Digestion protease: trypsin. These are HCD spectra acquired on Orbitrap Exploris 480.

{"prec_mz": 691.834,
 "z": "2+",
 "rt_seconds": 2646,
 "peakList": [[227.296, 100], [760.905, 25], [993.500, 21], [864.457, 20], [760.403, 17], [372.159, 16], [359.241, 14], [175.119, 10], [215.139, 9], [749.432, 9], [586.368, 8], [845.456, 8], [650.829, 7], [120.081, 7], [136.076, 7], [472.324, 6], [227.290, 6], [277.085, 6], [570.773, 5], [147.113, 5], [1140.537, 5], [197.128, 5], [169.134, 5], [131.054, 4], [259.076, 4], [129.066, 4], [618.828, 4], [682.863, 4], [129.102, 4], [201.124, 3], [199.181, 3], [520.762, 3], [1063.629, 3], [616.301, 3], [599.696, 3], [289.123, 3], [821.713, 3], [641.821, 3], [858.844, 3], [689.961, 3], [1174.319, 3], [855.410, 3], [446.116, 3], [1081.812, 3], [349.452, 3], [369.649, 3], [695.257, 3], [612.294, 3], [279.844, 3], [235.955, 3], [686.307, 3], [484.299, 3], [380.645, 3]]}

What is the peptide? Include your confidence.
EIM[+15.9949]EN[+0.9840]YNIALR
Confidence in the match: confident, 99%

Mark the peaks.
{"993.500": "y8", "864.457": "y7", "372.159": "b3-H2O", "359.241": "y3", "175.119": "y1", "215.139": "a2", "749.432": "y6", "586.368": "y5", "136.076": "immonium Y", "472.324": "y4", "570.773": "y9^2", "1140.537": "y9"}